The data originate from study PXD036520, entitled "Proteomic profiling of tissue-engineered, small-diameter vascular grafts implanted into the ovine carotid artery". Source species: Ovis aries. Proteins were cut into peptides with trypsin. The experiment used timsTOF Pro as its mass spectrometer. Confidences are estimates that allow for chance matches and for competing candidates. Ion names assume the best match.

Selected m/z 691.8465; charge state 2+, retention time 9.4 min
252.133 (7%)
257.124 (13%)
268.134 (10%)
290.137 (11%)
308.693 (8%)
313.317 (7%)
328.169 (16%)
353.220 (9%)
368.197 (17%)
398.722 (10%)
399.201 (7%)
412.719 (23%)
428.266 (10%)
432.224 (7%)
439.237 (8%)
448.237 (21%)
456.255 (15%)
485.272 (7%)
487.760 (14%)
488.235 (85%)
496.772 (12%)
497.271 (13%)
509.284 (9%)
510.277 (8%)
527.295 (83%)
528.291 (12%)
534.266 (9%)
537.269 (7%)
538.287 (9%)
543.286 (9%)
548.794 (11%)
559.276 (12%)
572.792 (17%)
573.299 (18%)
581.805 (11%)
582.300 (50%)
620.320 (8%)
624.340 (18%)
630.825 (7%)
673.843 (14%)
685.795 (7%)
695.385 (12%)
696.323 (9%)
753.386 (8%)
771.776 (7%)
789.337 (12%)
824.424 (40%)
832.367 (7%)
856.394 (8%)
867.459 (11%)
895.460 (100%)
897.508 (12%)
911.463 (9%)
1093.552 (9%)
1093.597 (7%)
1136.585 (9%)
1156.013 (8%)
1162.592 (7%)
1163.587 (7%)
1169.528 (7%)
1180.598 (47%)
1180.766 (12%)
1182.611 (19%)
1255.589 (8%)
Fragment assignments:
* 895.460 = b10
* 488.235 = y5
* 527.295 = b6
* 582.300 = b13-NH3++
* 1180.598 = b13
* 824.424 = b9
* 412.719 = b9++
* 448.237 = b10++
* 624.340 = b7
* 368.197 = b4-NH3
* 456.255 = b5
* 487.760 = b11-H2O++
* 257.124 = int(AGQ)
* 559.276 = y6
* 695.385 = b8
* 581.805 = b13-H2O++
* 290.137 = y3
* 538.287 = b12-H2O++
* 509.284 = b6-H2O
* 1093.552 = b12
* 439.237 = b5-NH3
* 856.394 = y9
* 510.277 = b6-NH3
* 1163.587 = b13-NH3
* 630.825 = b14-NH3++
* 1162.592 = b13-H2O
Peptide: KAGQAAPAEAPTSPS - secure, 99%
Chemical formula: C58H95N17O22; Calculated mass: 1381.6838 Da; Precursor error: -3.8 ppm; Matched intensity: 63%; Stretches of unproven order: K1-A5, P11-T12, P14-S15